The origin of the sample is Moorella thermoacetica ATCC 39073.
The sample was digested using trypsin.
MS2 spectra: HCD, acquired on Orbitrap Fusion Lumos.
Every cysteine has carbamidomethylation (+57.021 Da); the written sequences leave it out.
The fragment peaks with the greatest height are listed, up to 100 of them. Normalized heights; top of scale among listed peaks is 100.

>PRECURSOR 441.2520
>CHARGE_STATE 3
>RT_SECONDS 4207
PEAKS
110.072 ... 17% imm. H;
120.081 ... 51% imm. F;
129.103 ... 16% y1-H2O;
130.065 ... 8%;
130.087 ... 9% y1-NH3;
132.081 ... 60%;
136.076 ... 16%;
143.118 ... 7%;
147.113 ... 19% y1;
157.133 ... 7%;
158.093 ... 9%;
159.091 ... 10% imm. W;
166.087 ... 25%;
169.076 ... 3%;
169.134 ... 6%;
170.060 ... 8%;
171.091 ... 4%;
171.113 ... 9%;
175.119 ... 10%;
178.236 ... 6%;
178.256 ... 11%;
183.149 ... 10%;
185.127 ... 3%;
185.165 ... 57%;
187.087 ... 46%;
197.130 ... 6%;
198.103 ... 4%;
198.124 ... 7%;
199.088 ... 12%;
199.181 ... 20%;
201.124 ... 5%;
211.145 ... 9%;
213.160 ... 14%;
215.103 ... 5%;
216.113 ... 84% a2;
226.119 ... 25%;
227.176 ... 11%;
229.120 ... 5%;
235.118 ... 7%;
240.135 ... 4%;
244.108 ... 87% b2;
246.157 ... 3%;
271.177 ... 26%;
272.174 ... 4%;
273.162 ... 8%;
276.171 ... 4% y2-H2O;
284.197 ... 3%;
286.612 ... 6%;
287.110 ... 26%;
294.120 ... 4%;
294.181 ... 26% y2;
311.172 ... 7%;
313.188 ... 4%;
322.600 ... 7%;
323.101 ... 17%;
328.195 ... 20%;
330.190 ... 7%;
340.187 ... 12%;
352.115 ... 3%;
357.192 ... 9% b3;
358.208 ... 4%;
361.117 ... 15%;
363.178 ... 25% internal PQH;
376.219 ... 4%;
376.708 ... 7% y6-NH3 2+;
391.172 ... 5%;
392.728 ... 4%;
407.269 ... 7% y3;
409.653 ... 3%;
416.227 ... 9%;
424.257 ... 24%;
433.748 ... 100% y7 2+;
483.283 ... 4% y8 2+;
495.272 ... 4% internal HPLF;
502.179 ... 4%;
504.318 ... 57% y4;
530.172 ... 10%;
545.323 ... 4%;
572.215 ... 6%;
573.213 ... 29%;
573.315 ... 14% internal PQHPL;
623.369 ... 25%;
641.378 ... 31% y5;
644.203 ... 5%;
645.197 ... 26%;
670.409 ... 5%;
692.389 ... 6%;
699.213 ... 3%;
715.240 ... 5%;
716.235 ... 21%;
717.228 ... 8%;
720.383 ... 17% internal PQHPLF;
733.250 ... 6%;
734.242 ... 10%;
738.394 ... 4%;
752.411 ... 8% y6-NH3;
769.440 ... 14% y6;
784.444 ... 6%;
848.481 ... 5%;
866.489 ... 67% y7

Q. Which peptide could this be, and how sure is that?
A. GWLVPQHPLFK
Reliability: high, 99%

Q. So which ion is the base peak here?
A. m/z 433.748 is y7 2+: the last 7 residues (PQHPLFK), charge 2+.

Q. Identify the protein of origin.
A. Metallophosphoesterase (Moth_0994, Q2RJT0), residues 144 to 154 (other genes whose proteins hold it: 1).

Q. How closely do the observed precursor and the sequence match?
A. The theoretical value, m/z 441.2520, yields a relative error of -0.1 ppm.

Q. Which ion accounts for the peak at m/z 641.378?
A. Identity of m/z 641.378: y5 - the last 5 residues (HPLFK), charge 1+.